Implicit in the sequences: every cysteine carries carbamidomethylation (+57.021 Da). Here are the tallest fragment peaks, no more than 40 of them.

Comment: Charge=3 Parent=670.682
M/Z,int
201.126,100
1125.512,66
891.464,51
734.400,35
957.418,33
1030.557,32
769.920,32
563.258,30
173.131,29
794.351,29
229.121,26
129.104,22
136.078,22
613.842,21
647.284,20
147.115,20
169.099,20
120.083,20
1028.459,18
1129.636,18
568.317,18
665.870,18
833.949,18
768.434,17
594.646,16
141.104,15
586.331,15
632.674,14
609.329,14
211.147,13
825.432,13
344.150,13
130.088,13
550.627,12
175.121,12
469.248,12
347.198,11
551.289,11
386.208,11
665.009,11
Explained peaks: 175.12 = y1 +R; 609.33 = y10++; 665.87 = y11++ +L; 734.40 = y12++ +H; 769.92 = y13++ +A; 833.95 = y14++ +Q; 891.46 = y15++ +D; 594.65 = y15+++; 229.12 = b2 +DL; 344.15 = b3 +D; 647.28 = y5-NH3; 825.43 = y14-NH3++; 201.13 = a2; 665.01 = parent-NH3+++; 136.08 = immonium Y
ID: DLDQAHLLNRLGYNPN[Deamidated]R
Conf.: 60%
Lower-ranked matches: DLDQAHLLN[Deamidated]RLGYNPNR 20%; DLDQAHLLNRLGYN[Deamidated]PNR 10%
Positional isomers that this scan does not fully resolve.
Observed mass: 2009.024 Da

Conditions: The analysed material came from Homo sapiens. Digest: trypsin. Fragmentation was carried out by HCD.